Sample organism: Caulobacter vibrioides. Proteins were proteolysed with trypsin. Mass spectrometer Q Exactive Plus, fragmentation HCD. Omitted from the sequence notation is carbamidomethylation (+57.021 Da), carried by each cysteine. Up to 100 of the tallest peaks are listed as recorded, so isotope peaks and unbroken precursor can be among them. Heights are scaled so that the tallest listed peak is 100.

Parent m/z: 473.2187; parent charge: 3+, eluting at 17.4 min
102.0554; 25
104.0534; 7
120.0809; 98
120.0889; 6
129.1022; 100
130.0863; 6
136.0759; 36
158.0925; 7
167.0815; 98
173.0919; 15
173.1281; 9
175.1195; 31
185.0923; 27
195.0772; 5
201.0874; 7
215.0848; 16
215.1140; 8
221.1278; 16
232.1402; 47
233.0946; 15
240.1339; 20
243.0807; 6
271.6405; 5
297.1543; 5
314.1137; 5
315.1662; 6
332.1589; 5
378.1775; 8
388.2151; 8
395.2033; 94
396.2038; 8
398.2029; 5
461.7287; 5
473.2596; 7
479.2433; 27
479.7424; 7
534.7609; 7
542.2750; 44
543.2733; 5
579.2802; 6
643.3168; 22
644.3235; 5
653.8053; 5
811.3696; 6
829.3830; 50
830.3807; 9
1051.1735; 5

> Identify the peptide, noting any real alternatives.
{"EMAEKGETFYGR": "99%"}

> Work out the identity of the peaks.
102.0554 = a1, 104.0534 = imm. M, 120.0809 = imm. F, 136.0759 = imm. Y, 158.0925 = y1-NH3, 173.0919 = int. AE-CO, 175.1195 = y1, 201.0874 = int. AE, 215.1140 = y2-NH3, 232.1402 = y2, 233.0946 = a2, 243.0807 = b2-H2O, 271.6405 = y4²⁺, 297.1543 = int. EKG-H2O, 314.1137 = b3-H2O, 315.1662 = int. EKG, 378.1775 = y3-NH3, 395.2033 = y3, 396.2038 = y3 M+1, 479.2433 = y8²⁺, 479.7424 = y8²⁺ M+1, 534.7609 = y9-H2O²⁺, 542.2750 = y4, 543.2733 = y4 M+1, 579.2802 = y10²⁺, 643.3168 = y5, 644.3235 = y5 M+1, 811.3696 = y7-H2O, 829.3830 = y7, 830.3807 = y7 M+1

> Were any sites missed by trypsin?
Cleavage did not occur after K5; the total is 1.

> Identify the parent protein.
Multifunctional fatty acid oxidation complex subunit alpha FadJ (CCNA_00074, A0A0H3C4F3), residues 713 to 724.